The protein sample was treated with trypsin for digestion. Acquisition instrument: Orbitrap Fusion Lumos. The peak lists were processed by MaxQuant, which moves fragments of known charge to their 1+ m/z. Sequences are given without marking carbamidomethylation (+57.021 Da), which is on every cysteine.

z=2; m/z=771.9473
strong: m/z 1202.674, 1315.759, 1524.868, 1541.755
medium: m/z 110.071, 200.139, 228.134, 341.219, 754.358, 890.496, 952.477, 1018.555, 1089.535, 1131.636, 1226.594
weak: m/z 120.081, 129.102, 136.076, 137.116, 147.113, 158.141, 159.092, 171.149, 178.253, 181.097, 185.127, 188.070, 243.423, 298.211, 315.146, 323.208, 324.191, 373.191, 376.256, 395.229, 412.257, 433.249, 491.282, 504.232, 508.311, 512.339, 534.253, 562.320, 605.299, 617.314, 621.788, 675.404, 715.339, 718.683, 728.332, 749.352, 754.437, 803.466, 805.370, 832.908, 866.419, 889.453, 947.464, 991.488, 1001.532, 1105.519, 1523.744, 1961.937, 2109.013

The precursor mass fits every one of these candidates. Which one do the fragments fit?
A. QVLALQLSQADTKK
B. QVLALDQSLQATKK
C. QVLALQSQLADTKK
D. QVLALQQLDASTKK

The answer is C. Matches among the b and y ions: 12 for A, 9 for B, 14 for C and 10 for D.

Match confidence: 0.99
Interpreted peaks:
- y1, 147.11
- y3, 376.26
- y4, 491.28
- y5, 562.32
- y6, 675.40
- y7, 803.47
- y8, 890.50
- y9, 1018.56
- y10, 1131.64
- y11, 1202.67
- y12, 1315.76
- b2, 228.13
- b3, 341.22
- b4, 412.26
- y1-H2O, 129.10
- y9-NH3, 1001.53
- b3-H2O, 323.21
- b3-NH3, 324.19
- b4-NH3, 395.23
- b5-NH3, 508.31
- a2, 200.14
- internal LAL, 298.21